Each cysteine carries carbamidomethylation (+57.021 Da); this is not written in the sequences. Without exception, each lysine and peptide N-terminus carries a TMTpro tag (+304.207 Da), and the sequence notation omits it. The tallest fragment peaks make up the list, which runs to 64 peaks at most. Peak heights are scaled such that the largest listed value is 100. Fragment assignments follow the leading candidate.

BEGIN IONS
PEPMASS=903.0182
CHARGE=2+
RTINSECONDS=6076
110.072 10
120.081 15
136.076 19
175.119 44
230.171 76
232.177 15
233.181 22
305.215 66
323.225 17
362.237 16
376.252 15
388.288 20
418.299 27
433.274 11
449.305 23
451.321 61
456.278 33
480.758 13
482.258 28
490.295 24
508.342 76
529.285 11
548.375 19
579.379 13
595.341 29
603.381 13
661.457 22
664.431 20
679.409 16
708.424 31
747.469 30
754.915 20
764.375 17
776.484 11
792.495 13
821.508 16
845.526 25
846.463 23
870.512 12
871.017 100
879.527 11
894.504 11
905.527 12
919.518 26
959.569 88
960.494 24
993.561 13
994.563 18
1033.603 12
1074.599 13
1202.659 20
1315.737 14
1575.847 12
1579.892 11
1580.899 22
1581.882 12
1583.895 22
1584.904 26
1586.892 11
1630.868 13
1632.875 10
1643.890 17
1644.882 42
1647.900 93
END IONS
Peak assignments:
175.119 y1
845.526 y7
959.569 y8
1074.599 y9
1202.659 y10
1315.737 y11
362.237 b1
490.295 b2
603.381 b3
846.463 b5
529.285 y9-NH3²⁺
894.504 precursor-NH3²⁺
136.076 immonium Y
305.215 whole tag
Putative IDs:
1) GQLQDNPAYLLLR [99%]
Calculated mass: 1804.0168 Da | Precursor error: +2.8 ppm | Backbone bonds with an ion: 7 of 12 | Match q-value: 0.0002 | Neutral mass: 1804.022 Da | Residues the ladder does not order: P7-L12

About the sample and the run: Conditions of this sample: organism: Homo sapiens; influenza A virus; strain: A549; material: cells; fraction: F13. For digestion, trypsin was used. Ions fragmented via HCD.